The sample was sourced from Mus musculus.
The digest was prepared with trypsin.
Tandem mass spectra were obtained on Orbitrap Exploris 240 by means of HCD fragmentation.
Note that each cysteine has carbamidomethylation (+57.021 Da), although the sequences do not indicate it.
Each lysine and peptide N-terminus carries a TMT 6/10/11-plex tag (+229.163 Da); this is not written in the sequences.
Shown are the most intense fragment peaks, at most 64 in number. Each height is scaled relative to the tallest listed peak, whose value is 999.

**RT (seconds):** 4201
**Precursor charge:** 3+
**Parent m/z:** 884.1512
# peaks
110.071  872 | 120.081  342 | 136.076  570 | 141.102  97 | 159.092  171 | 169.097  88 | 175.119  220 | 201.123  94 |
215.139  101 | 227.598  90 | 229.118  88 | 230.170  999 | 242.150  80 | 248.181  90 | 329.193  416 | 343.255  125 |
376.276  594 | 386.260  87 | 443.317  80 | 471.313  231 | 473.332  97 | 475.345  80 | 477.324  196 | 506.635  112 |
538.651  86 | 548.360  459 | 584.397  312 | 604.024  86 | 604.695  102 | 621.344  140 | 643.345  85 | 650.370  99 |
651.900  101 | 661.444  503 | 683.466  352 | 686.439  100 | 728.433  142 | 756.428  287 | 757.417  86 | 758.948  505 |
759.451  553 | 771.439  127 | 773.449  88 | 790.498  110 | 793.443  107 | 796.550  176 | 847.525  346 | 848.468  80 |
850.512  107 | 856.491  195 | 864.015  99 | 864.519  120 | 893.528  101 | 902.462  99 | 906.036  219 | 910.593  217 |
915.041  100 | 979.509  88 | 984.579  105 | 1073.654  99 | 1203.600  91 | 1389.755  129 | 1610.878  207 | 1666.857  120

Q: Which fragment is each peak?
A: 376.276 [y1 +K], 477.324 [y2 +T], 548.360 [y3 +A], 661.444 [y4 +L], 847.525 [y5 +W], 984.579 [y6 +H], 471.313 [b3 +AGL], 584.397 [b4 +L], 683.466 [b5 +V], 796.550 [b6 +L], 910.593 [b7 +N], 1073.654 [b8 +Y], 1389.755 [b11 +SND], 1666.857 [b13 +YN], 902.462 [b14++ +H], 443.317 [a3], 110.071 [immonium H], 136.076 [immonium Y], 159.092 [immonium W], 230.170 [tag ion]

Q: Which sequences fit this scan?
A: AGLLVLNYSNDYNHWLATK
Conf.: 99%